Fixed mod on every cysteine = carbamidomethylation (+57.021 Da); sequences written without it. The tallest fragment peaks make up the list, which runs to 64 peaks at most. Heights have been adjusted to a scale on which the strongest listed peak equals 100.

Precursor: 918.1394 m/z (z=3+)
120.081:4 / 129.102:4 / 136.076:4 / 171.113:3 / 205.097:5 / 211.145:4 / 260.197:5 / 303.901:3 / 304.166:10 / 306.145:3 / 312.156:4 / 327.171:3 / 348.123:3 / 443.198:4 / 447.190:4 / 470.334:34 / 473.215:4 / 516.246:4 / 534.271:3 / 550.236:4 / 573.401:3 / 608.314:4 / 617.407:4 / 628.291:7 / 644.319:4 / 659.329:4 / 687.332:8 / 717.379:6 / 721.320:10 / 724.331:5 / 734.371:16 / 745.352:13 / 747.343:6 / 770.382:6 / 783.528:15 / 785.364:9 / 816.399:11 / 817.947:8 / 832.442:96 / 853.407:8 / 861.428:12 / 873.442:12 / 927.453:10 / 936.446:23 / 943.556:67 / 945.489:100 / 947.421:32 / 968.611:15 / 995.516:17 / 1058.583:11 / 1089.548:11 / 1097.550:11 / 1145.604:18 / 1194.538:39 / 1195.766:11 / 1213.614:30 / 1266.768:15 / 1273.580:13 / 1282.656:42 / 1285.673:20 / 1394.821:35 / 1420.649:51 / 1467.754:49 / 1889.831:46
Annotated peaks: 260.197 [y2 +IK] | 470.334 [y4 +PL] | 617.407 [y5 +F] | 943.556 [y9] | 1058.583 [y10 +D] | 1145.604 [y11 +S] | 1282.656 [y12 +H] | 1467.754 [y15 +GGA] | 734.371 [y15 2+] | 832.442 [y17 2+ +PV] | 945.489 [y19 2+ +PE] | 205.097 [b2 +FG] | 304.166 [b3 +V] | 550.236 [b5 +MD] | 1089.548 [b10] | 1285.673 [b12 +PV] | 129.102 [y1-H2O] | 211.145 [internal-PL] | 306.145 [internal-SAF] | 348.123 [internal-MDT] | 447.190 [internal-VMDT] | 120.081 [F immonium]
Match: FGVMDTIVPEPVGGAHSDPASAFPLIK
How sure: very strong, 99%
PTMs: none | Error: +0.8 ppm | Matched intensity: 49% | Cleavages seen: 13 of 26 | Protein: acetyl-CoA carboxytransferase (PPAR00522_LOCUS15319, A0A7S0YKQ0) | Position in protein: 338-364 | Observed mass: 2751.396 Da | Residues the ladder does not order: F1-G2, M4-D5, T6-V8, P9-E10, P11-V12, G13-A15, P19-A22, P24-L25, I26-K27

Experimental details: Taxon: Polytomella sp. SAG 198.80. Experimental condition: strain: SAG 198.80; material: cells; medium: HAP medium with acetate (1 gC/L); time: exponential growth phase. Peptides were produced with trypsin as the protease. The instrument was Q Exactive HF.